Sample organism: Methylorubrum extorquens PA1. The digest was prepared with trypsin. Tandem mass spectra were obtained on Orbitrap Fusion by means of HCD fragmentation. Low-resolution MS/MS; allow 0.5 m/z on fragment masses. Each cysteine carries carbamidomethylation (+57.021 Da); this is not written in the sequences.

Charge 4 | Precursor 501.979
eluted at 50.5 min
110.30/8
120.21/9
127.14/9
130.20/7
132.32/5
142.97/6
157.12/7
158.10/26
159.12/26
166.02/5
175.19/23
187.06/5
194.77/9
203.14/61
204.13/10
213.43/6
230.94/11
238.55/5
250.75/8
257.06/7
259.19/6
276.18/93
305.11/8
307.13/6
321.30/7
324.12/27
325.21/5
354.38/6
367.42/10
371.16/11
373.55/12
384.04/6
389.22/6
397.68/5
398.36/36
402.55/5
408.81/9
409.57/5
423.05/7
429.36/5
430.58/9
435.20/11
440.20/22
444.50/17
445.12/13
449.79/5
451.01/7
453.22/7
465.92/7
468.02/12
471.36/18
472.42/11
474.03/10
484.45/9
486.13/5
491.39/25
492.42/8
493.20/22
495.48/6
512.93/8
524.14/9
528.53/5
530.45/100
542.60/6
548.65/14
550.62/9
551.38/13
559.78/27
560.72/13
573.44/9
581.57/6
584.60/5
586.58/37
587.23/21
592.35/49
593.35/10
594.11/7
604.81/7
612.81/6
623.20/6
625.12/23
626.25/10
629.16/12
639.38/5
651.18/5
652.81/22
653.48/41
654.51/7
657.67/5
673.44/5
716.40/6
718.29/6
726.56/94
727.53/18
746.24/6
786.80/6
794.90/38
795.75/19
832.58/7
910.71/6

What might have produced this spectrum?
MVWHFWHADEDYGRR (prob. 0.99)

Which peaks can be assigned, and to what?
175.19 -> y1+ +R, 194.77 -> y3++ +GR, 551.38 -> y4+ +Y, 276.18 -> y4++, 398.36 -> y6++ +ED, 491.39 -> y8++ +AD, 559.78 -> y9++ +H, 652.81 -> y10++ +W, 726.56 -> y11++ +F, 794.90 -> y12++ +H, 530.45 -> y12+++, 592.35 -> y13+++ +W, 444.50 -> b6++, 512.93 -> b7++ +H, 548.65 -> b8++ +A, 158.10 -> y1-NH3+, 203.14 -> a2+, 120.21 -> immonium F, 159.12 -> immonium W

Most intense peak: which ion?
m/z: 530.45 | Ion: y12+++ | Description: the last 12 residues (HFWHADEDYGRR), charge 3+

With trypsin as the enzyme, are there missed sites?
Missed cleavage count: 1; located after R14.